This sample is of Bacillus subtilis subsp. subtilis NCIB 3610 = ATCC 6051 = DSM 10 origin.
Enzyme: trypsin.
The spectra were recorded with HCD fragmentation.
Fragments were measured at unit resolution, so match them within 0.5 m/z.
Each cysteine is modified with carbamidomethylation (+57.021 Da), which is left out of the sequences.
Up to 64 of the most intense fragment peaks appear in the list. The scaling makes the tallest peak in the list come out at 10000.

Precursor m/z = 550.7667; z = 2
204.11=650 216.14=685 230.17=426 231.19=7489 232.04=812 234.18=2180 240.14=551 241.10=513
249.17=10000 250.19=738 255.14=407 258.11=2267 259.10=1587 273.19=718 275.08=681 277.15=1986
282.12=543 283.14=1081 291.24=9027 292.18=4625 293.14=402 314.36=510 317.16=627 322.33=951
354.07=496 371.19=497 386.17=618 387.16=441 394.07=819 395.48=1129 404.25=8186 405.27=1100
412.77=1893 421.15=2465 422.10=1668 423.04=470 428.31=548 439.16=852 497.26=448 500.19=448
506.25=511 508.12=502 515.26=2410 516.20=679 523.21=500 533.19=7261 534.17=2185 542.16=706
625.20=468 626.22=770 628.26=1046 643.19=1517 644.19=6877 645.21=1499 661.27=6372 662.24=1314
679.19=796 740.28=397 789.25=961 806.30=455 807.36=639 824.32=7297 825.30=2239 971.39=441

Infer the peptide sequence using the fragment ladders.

Precursor: m/z 550.7667; charge: 2+; neutral mass: 1099.519 Da.

y ions in order from the C-terminus, measured from water plus a proton (19.018):
y2 234.18: +215.16 = a gap, perhaps K/Q + S, or N + T
y3 291.24: +57.06 = G
y4 404.25: +113.01 = L/I
y5 533.19: +128.94 = E
y6 661.27: +128.08 = K/Q
y7 824.32: +163.05 = Y
y8 971.39: +147.07 = F
The whole peptide (MH+) lies 129.14 above the last y ion, matching E

Combined: EFY(K/Q)ELG[215.16]. These steps give only the mass of each gap. L = Leu or Ile.

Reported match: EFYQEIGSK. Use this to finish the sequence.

215.16 Da is SK, whose residues add up to 215.127.
Whole peptide: calculated 1099.519 Da, measured 1099.519.

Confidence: 99%
Interpreted peaks: 216.14 y2-H2O, 234.18 y2, 249.17 a2, 273.19 y3-H2O, 277.15 b2, 291.24 y3, 322.33 y6-H2O++, 386.17 y4-H2O, 404.25 y4, 405.27 y4 13C, 412.77 y7++, 515.26 y5-H2O, 533.19 y5, 534.17 y5 13C, 661.27 y6, 662.24 y6 13C, 679.19 b5-H2O, 807.36 y7-NH3, 824.32 y7, 825.30 y7 13C, 971.39 y8